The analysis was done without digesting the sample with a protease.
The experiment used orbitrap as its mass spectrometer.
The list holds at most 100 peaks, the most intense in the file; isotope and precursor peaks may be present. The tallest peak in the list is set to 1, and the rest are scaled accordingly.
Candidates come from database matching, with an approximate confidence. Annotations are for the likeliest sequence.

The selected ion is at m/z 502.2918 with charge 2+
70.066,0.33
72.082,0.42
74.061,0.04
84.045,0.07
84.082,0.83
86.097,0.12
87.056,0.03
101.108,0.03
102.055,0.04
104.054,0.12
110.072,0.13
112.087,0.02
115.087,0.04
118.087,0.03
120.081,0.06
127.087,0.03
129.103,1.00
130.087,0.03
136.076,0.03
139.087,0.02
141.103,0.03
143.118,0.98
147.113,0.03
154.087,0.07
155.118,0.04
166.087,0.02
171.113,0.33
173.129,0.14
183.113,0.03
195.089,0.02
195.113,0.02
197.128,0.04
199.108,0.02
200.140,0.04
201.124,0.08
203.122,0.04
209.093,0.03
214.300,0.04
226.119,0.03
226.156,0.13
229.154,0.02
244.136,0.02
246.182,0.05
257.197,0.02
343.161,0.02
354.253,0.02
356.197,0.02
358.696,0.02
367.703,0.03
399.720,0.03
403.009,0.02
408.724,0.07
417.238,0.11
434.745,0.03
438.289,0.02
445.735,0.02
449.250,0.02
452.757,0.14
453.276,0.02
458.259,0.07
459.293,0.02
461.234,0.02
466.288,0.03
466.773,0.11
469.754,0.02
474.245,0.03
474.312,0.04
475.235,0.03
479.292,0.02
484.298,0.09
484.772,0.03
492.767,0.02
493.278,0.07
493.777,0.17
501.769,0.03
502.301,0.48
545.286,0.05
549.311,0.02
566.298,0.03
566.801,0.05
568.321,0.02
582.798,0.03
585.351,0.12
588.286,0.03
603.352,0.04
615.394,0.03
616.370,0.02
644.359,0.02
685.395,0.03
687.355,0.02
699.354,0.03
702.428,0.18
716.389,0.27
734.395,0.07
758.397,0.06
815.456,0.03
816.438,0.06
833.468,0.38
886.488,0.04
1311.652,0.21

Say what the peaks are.
118.087  y1 +V
246.182  y2 +K
459.293  y4 +VN
615.394  y5 +R
702.428  y6 +S
833.468  y7 +M
417.238  y7 2+
466.773  y8 2+ +V
171.113  b2 +AV
545.286  b5 +MSR
644.359  b6 +V
758.397  b7 +N
886.488  b8 +K
229.154  y2-NH3
685.395  y6-NH3
815.456  y7-H2O
816.438  y7-NH3
408.724  y7-NH3 2+
458.259  y8-NH3 2+
434.745  b8-H2O 2+
143.118  a2
493.777  precursor-NH3 2+
72.082  immonium V
84.082  immonium K-NH3
87.056  immonium N
101.108  immonium K
104.054  immonium M
112.087  immonium R-NH3

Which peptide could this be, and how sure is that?
1. AVMSRVNKV (prob. 99%)

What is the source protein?
Translation initiation factor eIF2B subunit beta (EIF2B2, P49770), residues 224 to 232.

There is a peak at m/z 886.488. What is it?
m/z 886.488 is identified as b8, representing the first 8 residues (AVMSRVNK), charge 1+.

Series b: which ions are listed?
b2, b5, b6, b7 and b8.

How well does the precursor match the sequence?
The calculated m/z comes out at 502.2895, for an error of +4.6 ppm.